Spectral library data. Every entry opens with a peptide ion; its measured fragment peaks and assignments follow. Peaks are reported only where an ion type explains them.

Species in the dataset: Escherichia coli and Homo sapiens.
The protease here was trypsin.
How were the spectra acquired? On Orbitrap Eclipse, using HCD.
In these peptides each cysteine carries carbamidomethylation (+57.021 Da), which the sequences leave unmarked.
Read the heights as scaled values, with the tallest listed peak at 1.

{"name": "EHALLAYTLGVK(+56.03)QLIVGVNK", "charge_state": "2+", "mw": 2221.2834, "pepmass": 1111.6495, "peaks": [[110.071,0.17,"immonium H"],[129.102,0.15,"y1-H2O"],[136.075,0.12,"immonium Y"],[147.113,0.06,"y1"],[209.103,0.07,"HA internal"],[239.114,0.06,"a2"],[244.129,0.07,"y2-NH3"],[249.098,0.27,"b2-H2O"],[261.155,0.20,"y2"],[267.109,0.61,"b2"],[298.213,0.07,"ALL internal"],[313.187,0.14,"K(+56.03)Q internal"],[320.135,0.33,"b3-H2O"],[338.146,1.00,"b3"],[341.219,0.06,"GVK(+56.03) internal"],[417.246,0.37,"y4"],[423.236,0.11,"a4"],[426.271,0.11,"K(+56.03)QL internal"],[433.219,0.28,"b4-H2O"],[451.230,0.48,"b4"],[516.314,0.29,"y5"],[536.320,0.09,"a5"],[546.305,0.07,"b5-H2O"],[564.314,0.31,"b5"],[617.341,0.11,"b6-H2O"],[629.398,0.16,"y6"],[635.351,0.32,"b6"],[742.484,0.08,"y7"],[798.414,0.10,"b7"],[870.536,0.07,"y8"],[881.450,0.07,"b8-H2O"],[899.464,0.07,"b8"],[994.534,0.07,"b9-H2O"],[1054.658,0.08,"y9"],[1168.638,0.08,"b11"],[1169.639,0.08,"b11 13C"],[1210.753,0.12,"y11"],[1211.756,0.17,"y11 13C"],[1424.888,0.08,"y13"],[1425.888,0.12,"y13 13C"]]}
Confidence: 90%

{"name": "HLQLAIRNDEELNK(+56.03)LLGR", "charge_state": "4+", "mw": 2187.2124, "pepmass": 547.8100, "peaks": [[110.071,0.22,"immonium H"],[175.119,0.21,"y1"],[223.155,0.23,"a2"],[232.141,0.45,"y2"],[251.150,0.43,"b2"],[298.213,0.13,"LAI internal"],[345.225,1.00,"y3"],[458.309,0.81,"y4"],[531.295,0.15,"b9(2+)"],[577.645,0.30,"b14(3+)"],[595.818,0.26,"b10(2+)"],[642.430,0.28,"y5"],[660.340,0.72,"b11(2+)"],[716.882,0.25,"b12(2+)"],[756.473,0.29,"y6"],[773.904,0.40,"b13(2+)"]]}
Confidence: 90%